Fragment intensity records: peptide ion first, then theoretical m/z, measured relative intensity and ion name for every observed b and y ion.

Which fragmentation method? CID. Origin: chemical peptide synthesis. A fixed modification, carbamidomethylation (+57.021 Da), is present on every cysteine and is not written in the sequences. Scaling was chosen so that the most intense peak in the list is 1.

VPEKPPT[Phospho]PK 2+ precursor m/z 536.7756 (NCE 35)
197.128 ... 0.02 <b(2)>
227.637 ... 0.02 <b(4)^2>
244.166 ... 0.06 <y(2)>
326.171 ... 0.02 <b(3)>
438.715 ... 0.12 <y(7)^2>
454.266 ... 0.04 <b(4)>
487.241 ... 1.00 <y(8)^2>
522.232 ... 0.02 <y(4)>
619.285 ... 0.05 <y(5)>
747.380 ... 0.03 <y(6)>
829.386 ... 0.02 <b(7)>
876.423 ... 0.03 <y(7)>

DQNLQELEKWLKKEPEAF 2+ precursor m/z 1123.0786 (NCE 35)
358.136 ... 0.04 <b(3)>
463.219 ... 0.37 <y(4)>
471.220 ... 0.08 <b(4)>
592.261 ... 0.10 <y(5)>
599.278 ... 0.04 <b(5)>
638.358 ... 0.02 <y(10)^2>
699.357 ... 0.04 <b(11)^2>
702.880 ... 0.02 <y(11)^2>
720.356 ... 0.42 <y(6)>
728.321 ... 0.10 <b(6)>
759.422 ... 0.05 <y(12)^2>
763.404 ... 0.02 <b(12)^2>
827.452 ... 0.10 <b(13)^2>
841.405 ... 0.15 <b(7)>
848.451 ... 0.35 <y(7)>
887.972 ... 0.05 <y(14)^2>
891.973 ... 0.28 <b(14)^2>
940.499 ... 0.30 <b(15)^2>
944.514 ... 0.12 <y(15)^2>
961.535 ... 0.25 <y(8)>
970.448 ... 0.13 <b(8)>
1001.536 ... 0.16 <y(16)^2>
1005.021 ... 0.44 <b(16)^2>
1040.539 ... 0.86 <b(17)^2>
1065.565 ... 1.00 <y(17)^2>
1098.543 ... 0.06 <b(9)>
1147.615 ... 0.31 <y(9)>
1275.710 ... 0.34 <y(10)>
1284.622 ... 0.23 <b(10)>
1397.706 ... 0.32 <b(11)>
1404.752 ... 0.14 <y(11)>
1517.836 ... 0.11 <y(12)>
1525.801 ... 0.29 <b(12)>
1646.879 ... 0.06 <y(13)>
1653.896 ... 0.30 <b(13)>
1774.937 ... 0.04 <y(14)>
1782.938 ... 0.49 <b(14)>

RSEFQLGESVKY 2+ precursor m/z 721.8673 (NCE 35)
310.176 ... 0.18 <y(2)>
373.183 ... 0.06 <b(3)>
409.245 ... 0.05 <y(3)>
409.711 ... 0.01 <b(7)^2>
474.233 ... 0.01 <b(8)^2>
496.277 ... 0.09 <y(4)>
517.749 ... 0.03 <b(9)^2>
520.251 ... 0.04 <b(4)>
625.319 ... 0.01 <y(5)>
631.330 ... 0.03 <b(11)^2>
648.310 ... 0.18 <b(5)>
682.341 ... 0.09 <y(6)>
761.394 ... 0.28 <b(6)>
795.425 ... 0.04 <y(7)>
818.416 ... 0.08 <b(7)>
947.458 ... 0.29 <b(8)>
1034.490 ... 0.17 <b(9)>
1070.552 ... 0.03 <y(9)>
1133.559 ... 1.00 <b(10)>
1261.654 ... 0.03 <b(11)>

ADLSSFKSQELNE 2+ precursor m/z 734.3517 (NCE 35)
262.103 ... 0.23 <y(2)>
300.155 ... 0.06 <b(3)>
375.187 ... 0.14 <y(3)>
387.187 ... 0.10 <b(4)>
418.711 ... 0.04 <b(8)^2>
474.219 ... 0.09 <b(5)>
482.740 ... 0.04 <b(9)^2>
504.230 ... 0.14 <y(4)>
541.262 ... 0.01 <y(9)^2>
547.262 ... 0.07 <b(10)^2>
584.778 ... 0.03 <y(10)^2>
603.804 ... 0.24 <b(11)^2>
621.288 ... 0.25 <b(6)>
632.289 ... 0.19 <y(5)>
641.320 ... 0.20 <y(11)^2>
660.825 ... 1.00 <b(12)^2>
698.833 ... 0.14 <y(12)^2>
719.321 ... 0.25 <y(6)>
749.383 ... 0.10 <b(7)>
836.415 ... 0.08 <b(8)>
847.416 ... 0.30 <y(7)>
964.473 ... 0.28 <b(9)>
994.484 ... 0.20 <y(8)>
1081.516 ... 0.17 <y(9)>
1093.516 ... 0.32 <b(10)>
1168.548 ... 0.09 <y(10)>
1206.600 ... 0.75 <b(11)>

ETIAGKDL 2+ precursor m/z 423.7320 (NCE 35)
132.102 ... 0.04 <y(1)>
231.098 ... 0.05 <b(2)>
247.129 ... 0.09 <y(2)>
308.687 ... 0.32 <y(6)^2>
344.182 ... 0.05 <b(3)>
375.224 ... 0.43 <y(3)>
415.219 ... 1.00 <b(4)>
432.245 ... 0.97 <y(4)>
472.240 ... 0.01 <b(5)>
503.282 ... 0.55 <y(5)>
600.335 ... 0.02 <b(6)>
616.366 ... 0.13 <y(6)>
715.362 ... 0.03 <b(7)>

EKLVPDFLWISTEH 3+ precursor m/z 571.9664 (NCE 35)
258.145 ... 0.02 <b(2)>
285.119 ... 0.02 <y(2)>
293.645 ... 0.06 <y(5)^2>
341.692 ... 0.13 <b(6)^2>
371.229 ... 0.02 <b(3)>
386.167 ... 0.52 <y(3)>
415.226 ... 0.07 <b(7)^2>
443.227 ... 0.14 <y(7)^2>
470.297 ... 0.28 <b(4)>
471.768 ... 0.51 <b(8)^2>
473.199 ... 1.00 <y(4)>
516.761 ... 0.05 <y(8)^2>
564.808 ... 0.18 <b(9)^2>
586.283 ... 0.66 <y(5)>
621.350 ... 0.71 <b(10)^2>
622.801 ... 0.53 <y(10)^2>
664.866 ... 0.32 <b(11)^2>
672.335 ... 0.02 <y(11)^2>
682.377 ... 0.03 <b(6)>
715.390 ... 0.03 <b(12)^2>
772.362 ... 0.69 <y(6)>
779.911 ... 0.01 <b(13)^2>
792.925 ... 0.01 <y(13)^2>
829.445 ... 0.19 <b(7)>
885.446 ... 0.03 <y(7)>
942.529 ... 0.31 <b(8)>
1128.609 ... 0.07 <b(9)>

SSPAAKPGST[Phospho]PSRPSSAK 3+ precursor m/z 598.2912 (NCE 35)
415.230 ... 0.71 <y(8)^2>
489.267 ... 0.14 <y(5)>
549.253 ... 0.21 <y(10)^2>
577.764 ... 0.21 <y(11)^2>
626.290 ... 0.50 <y(12)^2>
652.803 ... 0.07 <b(13)^2>
690.338 ... 0.14 <y(13)^2>
725.856 ... 0.29 <y(14)^2>
761.375 ... 0.21 <y(15)^2>
809.901 ... 1.00 <y(16)^2>

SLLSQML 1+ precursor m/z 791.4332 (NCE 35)
263.142 ... 0.03 <y(2)>
314.207 ... 0.08 <b(3)>
391.201 ... 0.07 <y(3)>
401.239 ... 0.05 <b(4)>
478.233 ... 0.13 <y(4)>
529.298 ... 0.31 <b(5)>
591.317 ... 0.18 <y(5)>
660.339 ... 1.00 <b(6)>

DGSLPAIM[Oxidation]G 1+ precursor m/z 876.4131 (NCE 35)
336.159 ... 0.07 <y(3)>
504.249 ... 1.00 <y(5)>
541.262 ... 0.14 <b(6)>
617.333 ... 0.09 <y(6)>
654.346 ... 0.34 <b(7)>
704.365 ... 0.11 <y(7)>
761.386 ... 0.02 <y(8)>
801.381 ... 0.77 <b(8)>

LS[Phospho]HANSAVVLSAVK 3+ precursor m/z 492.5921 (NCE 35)
147.113 ... 0.02 <y(1)>
202.629 ... 0.04 <y(4)^2>
246.181 ... 0.03 <y(2)>
259.171 ... 0.02 <y(5)^2>
302.118 ... 0.02 <b(5)^2>
308.705 ... 0.23 <y(6)^2>
317.218 ... 0.04 <y(3)>
345.634 ... 0.03 <b(6)^2>
358.239 ... 0.27 <y(7)^2>
381.153 ... 0.16 <b(7)^2>
393.758 ... 0.01 <y(8)^2>
404.250 ... 0.31 <y(4)>
418.149 ... 0.03 <b(3)>
430.687 ... 0.27 <b(8)^2>
437.274 ... 0.05 <y(9)^2>
480.221 ... 0.34 <b(9)^2>
517.334 ... 0.53 <y(5)>
529.814 ... 0.05 <y(11)^2>
536.763 ... 0.12 <b(10)^2>
580.279 ... 0.05 <b(11)^2>
598.343 ... 0.04 <y(12)^2>
603.229 ... 0.04 <b(5)>
615.798 ... 0.04 <b(12)^2>
616.403 ... 1.00 <y(6)>
665.332 ... 0.09 <b(13)^2>
681.842 ... 0.02 <y(13)^2>
690.261 ... 0.03 <b(6)>
715.471 ... 0.39 <y(7)>
761.298 ... 0.13 <b(7)>
860.366 ... 0.11 <b(8)>
959.435 ... 0.02 <b(9)>

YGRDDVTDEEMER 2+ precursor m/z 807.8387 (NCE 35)
304.162 ... 0.04 <y(2)>
353.661 ... 0.02 <b(6)^2>
377.193 ... 0.10 <b(3)>
404.661 ... 0.04 <y(6)^2>
435.202 ... 0.14 <y(3)>
461.699 ... 0.14 <b(8)^2>
492.220 ... 0.16 <b(4)>
526.220 ... 0.06 <b(9)^2>
562.232 ... 0.02 <y(9)^2>
564.245 ... 0.24 <y(4)>
590.741 ... 0.06 <b(10)^2>
607.247 ... 0.49 <b(5)>
619.746 ... 0.06 <y(10)^2>
656.262 ... 0.06 <b(11)^2>
693.287 ... 0.88 <y(5)>
706.315 ... 0.10 <b(6)>
720.783 ... 0.04 <b(12)^2>
726.307 ... 0.14 <y(12)^2>
909.362 ... 0.24 <y(7)>
922.390 ... 1.00 <b(8)>
1008.430 ... 0.33 <y(8)>
1051.433 ... 0.18 <b(9)>
1123.457 ... 0.10 <y(9)>
1180.475 ... 0.20 <b(10)>
1238.484 ... 0.14 <y(10)>
1311.516 ... 0.02 <b(11)>
1440.558 ... 0.14 <b(12)>

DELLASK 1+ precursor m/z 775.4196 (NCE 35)
234.145 ... 0.12 <y(2)>
245.077 ... 0.34 <b(2)>
305.182 ... 0.56 <y(3)>
358.161 ... 1.00 <b(3)>
418.266 ... 0.46 <y(4)>
471.245 ... 0.63 <b(4)>
531.350 ... 0.92 <y(5)>
542.282 ... 0.49 <b(5)>
629.314 ... 0.26 <b(6)>
660.393 ... 0.92 <y(6)>

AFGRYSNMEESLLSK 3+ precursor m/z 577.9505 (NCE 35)
219.113 ... 0.06 <b(2)>
234.145 ... 0.07 <y(2)>
347.229 ... 0.06 <y(3)>
398.690 ... 0.03 <b(7)^2>
403.219 ... 0.03 <y(7)^2>
432.235 ... 0.02 <b(4)>
460.313 ... 0.06 <y(4)>
464.211 ... 0.16 <b(8)^2>
468.739 ... 0.10 <y(8)^2>
525.760 ... 0.02 <y(9)^2>
528.732 ... 0.20 <b(9)^2>
547.345 ... 0.20 <y(5)>
569.276 ... 0.05 <y(10)^2>
593.253 ... 0.06 <b(10)^2>
595.299 ... 0.03 <b(5)>
636.769 ... 0.03 <b(11)^2>
650.808 ... 0.01 <y(11)^2>
676.388 ... 0.51 <y(6)>
682.331 ... 0.04 <b(6)>
693.311 ... 0.05 <b(12)^2>
728.859 ... 0.01 <y(12)^2>
749.853 ... 0.20 <b(13)^2>
757.369 ... 1.00 <y(13)^2>
793.369 ... 0.03 <b(14)^2>
796.374 ... 0.13 <b(7)>
805.430 ... 0.38 <y(7)>
830.904 ... 0.08 <y(14)^2>
927.414 ... 0.05 <b(8)>
936.471 ... 0.06 <y(8)>
1056.457 ... 0.02 <b(9)>